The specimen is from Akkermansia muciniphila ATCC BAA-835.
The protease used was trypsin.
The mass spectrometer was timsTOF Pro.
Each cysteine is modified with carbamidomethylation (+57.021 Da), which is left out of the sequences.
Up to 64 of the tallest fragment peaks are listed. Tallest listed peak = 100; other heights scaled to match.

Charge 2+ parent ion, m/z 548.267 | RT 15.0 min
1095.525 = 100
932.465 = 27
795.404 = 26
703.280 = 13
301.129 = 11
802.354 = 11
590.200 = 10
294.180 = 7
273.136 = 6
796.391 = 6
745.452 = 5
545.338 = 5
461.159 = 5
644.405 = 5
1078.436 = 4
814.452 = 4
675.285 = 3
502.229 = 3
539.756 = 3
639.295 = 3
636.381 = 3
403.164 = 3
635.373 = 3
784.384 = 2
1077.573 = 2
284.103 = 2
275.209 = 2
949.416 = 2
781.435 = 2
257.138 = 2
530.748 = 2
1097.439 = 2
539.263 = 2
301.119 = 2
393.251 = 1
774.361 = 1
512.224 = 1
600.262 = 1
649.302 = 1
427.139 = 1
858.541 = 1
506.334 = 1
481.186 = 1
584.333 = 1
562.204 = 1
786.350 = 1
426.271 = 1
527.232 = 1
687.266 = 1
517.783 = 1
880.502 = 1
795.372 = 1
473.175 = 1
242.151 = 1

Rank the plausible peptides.
YHCEIVFK
Chance of being right: 99%

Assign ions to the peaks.
y2 (294.18); y3 (393.25); y4 (506.33); y5 (635.37); y6 (795.40); y7 (932.47); b2 (301.13); b3 (461.16); b4 (590.20); b5 (703.28); b6 (802.35); b7 (949.42); a2 (273.14); a4 (562.20); a5 (675.29); a6 (774.36); p-H2O²⁺ (539.26); p-NH3²⁺ (539.76); p (1095.53); int. CEI (403.16); int. HCE (427.14); int. CEIV (502.23)

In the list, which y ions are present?
y2, y3, y4, y5, y6 and y7.